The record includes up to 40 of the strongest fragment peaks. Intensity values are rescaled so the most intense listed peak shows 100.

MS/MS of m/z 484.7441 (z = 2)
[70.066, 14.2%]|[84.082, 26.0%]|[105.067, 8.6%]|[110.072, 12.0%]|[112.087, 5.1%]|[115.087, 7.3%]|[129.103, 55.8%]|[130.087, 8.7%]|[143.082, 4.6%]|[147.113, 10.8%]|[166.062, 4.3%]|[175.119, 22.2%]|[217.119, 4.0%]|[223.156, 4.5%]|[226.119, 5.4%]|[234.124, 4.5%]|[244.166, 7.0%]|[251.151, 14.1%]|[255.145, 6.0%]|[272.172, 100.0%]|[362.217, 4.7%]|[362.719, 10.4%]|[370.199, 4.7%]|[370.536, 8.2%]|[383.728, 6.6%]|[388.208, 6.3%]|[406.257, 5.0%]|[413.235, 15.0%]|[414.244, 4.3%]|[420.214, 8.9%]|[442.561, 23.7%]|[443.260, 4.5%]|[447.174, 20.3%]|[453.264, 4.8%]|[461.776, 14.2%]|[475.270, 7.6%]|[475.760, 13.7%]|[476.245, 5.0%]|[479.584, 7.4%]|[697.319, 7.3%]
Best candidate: LHHGHDPR
Probability: 98%
PTMs: none
Chemical formula: C41H61N17O11
Theoretical neutral mass: 967.4736 Da
Mass error: +0.0 ppm
Intensity explained: 43%
Measured neutral mass: 967.474 Da
Residues the ladder does not order: L1-H2, G4-D6
Interpreted peaks: 70.066: immonium P | 110.072: immonium H | 112.087: immonium R-NH3 | 175.119: y1 | 223.156: a2 | 251.151: b2 | 255.145: y2-NH3 | 272.172: y2 | 370.199: b3-H2O | 388.208: b3 | 447.174: internal HGHD | 697.319: b6

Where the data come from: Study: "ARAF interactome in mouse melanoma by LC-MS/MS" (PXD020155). Sample from Mus musculus. Experimental condition: strain: NRAS-mutated mouse melanoma cells; material: cultured melanoma cells; medium: HAM F-12 with 10% fetal bovine serum; extract: anti-ARAF immunoprecipitation, on-bead tryptic digest. Digestion enzyme: trypsin. Recorded with HCD fragmentation (instrument: Q Exactive HF-X).